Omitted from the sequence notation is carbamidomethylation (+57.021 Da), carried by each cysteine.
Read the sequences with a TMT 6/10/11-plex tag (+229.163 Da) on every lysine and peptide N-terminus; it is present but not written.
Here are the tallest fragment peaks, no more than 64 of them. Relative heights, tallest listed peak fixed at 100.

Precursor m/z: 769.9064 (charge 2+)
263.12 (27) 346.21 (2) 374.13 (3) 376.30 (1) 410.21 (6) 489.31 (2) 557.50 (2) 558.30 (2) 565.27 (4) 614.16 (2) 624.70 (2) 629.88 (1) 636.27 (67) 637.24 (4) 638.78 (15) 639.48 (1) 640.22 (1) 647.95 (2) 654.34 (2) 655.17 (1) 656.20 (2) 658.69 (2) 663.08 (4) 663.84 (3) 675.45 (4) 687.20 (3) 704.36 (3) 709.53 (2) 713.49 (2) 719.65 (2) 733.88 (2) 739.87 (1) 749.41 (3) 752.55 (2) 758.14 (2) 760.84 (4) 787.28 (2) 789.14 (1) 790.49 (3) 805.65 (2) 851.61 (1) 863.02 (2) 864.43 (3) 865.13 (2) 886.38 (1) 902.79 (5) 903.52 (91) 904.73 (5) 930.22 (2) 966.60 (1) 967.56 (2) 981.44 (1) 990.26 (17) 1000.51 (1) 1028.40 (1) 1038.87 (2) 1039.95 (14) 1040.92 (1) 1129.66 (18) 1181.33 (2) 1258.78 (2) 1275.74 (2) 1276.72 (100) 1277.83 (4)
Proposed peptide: QGFIDLPEFPF
Chance of being right: 99%
Elemental formula: C73[13C]4H108N13[15N]O19
Calculated mass: 1537.8020 Da
Precursor mass error: -2.4 ppm
Explained intensity: 70%
Bond coverage: 5 of 10
Fragment ions: 263.12 is y2+; 410.21 is y3+; 636.27 is y5+; 749.41 is y6+; 864.43 is y7+; 675.45 is b4+; 790.49 is b5+; 903.52 is b6+; 1129.66 is b8+; 1276.72 is b9+; 760.84 is precursor-H2O++; 637.24 is y5+ isotope; 1277.83 is b9+ isotope

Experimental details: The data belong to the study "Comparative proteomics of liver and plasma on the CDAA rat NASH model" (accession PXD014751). Organism of origin: Rattus norvegicus. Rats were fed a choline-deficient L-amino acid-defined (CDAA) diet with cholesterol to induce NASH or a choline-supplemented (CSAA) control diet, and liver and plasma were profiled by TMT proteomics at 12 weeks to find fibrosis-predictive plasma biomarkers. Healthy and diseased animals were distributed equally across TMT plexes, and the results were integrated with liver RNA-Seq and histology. The sample: strain: Han Wistar (RjHan:WI); time: 12 weeks on diet; diet: CDAA and CSAA animals mixed in one TMT plex. Enzymatic digestion was performed using trypsin. Note that the data were acquired on Orbitrap Fusion Lumos with CID fragmentation. Fragments were measured at unit resolution, so match them within 0.5 m/z.